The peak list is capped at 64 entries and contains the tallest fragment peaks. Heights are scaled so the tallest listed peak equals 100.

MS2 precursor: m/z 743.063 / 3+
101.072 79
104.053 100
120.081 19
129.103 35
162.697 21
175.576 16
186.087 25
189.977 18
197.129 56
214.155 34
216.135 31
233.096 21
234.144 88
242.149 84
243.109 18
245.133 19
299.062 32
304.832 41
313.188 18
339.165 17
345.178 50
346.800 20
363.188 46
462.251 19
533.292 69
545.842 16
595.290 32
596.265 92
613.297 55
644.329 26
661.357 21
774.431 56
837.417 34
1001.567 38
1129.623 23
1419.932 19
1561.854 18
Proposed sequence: QLDANALQMLQNLLQAVESK - 0.99
Modifications: none
Elemental formula: C95H163N27O32S
Intensity explained: 79%
Protein's organism: Bacillus subtilis
Measured neutral mass: 2226.167 Da
Order not shown by the fragments: Q1-L2, D3-A6, L7-L10, N12-L13, S19-K20
Labelled peaks: 104.053 is imm M | 596.265 is b6-17 | 234.144 is y2 | 242.149 is b2 | 101.072 is a1 | 533.292 is y5 | 774.431 is y7 | 613.297 is b6 | 345.178 is y3-18 | 363.188 is y3 | 1001.567 is y9 | 129.103 is y1-18 | 214.155 is a2 | 837.417 is b8-17 | 595.290 is b6-18 | 216.135 is y2-18 | 644.329 is y6-17 | 186.087 is AN internal | 1129.623 is y10 | 661.357 is y6 | 462.251 is y4 | 245.133 is ML internal | 243.109 is QN internal | 313.188 is ALQ internal | 339.165 is b3-18

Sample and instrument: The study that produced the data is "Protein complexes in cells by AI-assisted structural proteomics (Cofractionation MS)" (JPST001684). The sample was taken from Bacillus subtilis subsp. subtilis str. 168. Recorded for this sample: strain: 168. The digesting enzyme was trypsin. Run on Q Exactive.